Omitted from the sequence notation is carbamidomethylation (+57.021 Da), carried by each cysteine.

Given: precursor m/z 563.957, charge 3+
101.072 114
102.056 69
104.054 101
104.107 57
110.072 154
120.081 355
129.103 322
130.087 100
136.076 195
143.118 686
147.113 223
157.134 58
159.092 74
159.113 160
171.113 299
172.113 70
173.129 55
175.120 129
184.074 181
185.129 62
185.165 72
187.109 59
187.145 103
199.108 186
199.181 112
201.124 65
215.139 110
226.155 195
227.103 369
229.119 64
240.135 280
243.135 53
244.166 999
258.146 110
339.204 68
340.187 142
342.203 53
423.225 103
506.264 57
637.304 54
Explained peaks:
- 101.072: immonium Q
- 102.056: immonium E
- 104.054: immonium M
- 120.081: immonium F
- 129.103: y1-H2O+
- 130.087: y1-NH3+
- 143.118: a2+
- 147.113: y1+
- 159.113: VS-CO internal
- 171.113: b2+
- 187.109: VS internal
- 187.145: LT-CO internal
- 199.108: PE-CO internal
- 215.139: LT internal
- 226.155: y2-H2O+
- 227.103: PE internal
- 240.135: b3-H2O+
- 243.135: EL internal
- 244.166: y2+
- 258.146: b3+
- 339.204: b4-H2O+
- 340.187: PEL internal
- 506.264: y4+
- 637.304: y5+
Candidate sequences:
1) AVSVPELTQQMFDPK [90%]
Elemental formula: C75H120N18O24S; Calculated monoisotopic mass: 1688.8444 Da; Cleavages seen: 6 of 14; Source protein: Tubulin beta chain (tub-2, P05220); Species: Neurospora crassa

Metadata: Sample from Neurospora crassa. Recorded for this sample: strain: FGSC 2489; genotype: wild type; medium: Vogel's salts, pre-grown on 2% sucrose; treatment: cellobiose; dose: 0.5%; time: 2 minute. Cleavage enzyme: trypsin. Data were collected on Q Exactive.